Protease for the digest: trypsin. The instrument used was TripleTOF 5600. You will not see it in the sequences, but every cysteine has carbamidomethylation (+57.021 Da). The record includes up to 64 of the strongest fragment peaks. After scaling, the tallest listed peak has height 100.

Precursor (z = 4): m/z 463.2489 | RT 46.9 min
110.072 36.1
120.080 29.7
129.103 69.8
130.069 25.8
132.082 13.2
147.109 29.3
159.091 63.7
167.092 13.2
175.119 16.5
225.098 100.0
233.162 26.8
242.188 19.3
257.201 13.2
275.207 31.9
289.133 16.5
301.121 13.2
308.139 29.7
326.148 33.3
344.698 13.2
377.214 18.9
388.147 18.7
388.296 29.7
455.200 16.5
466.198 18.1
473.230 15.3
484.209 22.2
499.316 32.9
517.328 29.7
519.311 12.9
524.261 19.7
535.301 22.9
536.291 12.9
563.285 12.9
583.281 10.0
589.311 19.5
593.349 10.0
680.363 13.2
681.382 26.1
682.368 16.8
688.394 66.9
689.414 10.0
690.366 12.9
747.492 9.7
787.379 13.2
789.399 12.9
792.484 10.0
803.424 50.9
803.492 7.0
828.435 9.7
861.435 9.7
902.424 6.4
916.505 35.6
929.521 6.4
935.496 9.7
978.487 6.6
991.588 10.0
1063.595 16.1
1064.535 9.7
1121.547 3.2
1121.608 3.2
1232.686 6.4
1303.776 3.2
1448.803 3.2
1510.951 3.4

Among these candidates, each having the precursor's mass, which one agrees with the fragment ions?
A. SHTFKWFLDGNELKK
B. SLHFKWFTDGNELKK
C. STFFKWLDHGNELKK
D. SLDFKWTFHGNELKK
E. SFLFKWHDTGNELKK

A fits best. Matching b and y ions: 11 for A, 6 for B, 5 for C, 5 for D and 5 for E.

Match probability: 90%
What each peak is:
275.207	y2+
388.296	y3+
517.328	y4+
688.394	y6+
344.698	y6++
803.424	y7+
916.505	y8+
1063.595	y9+
225.098	b2+
326.148	b3+
787.379	b6+
129.103	y1-H2O+
499.316	y4-H2O+
680.363	y11-H2O++
308.139	b3-H2O+
455.200	b4-H2O+
377.214	TFK internal
110.072	H immonium
120.080	F immonium
159.091	W immonium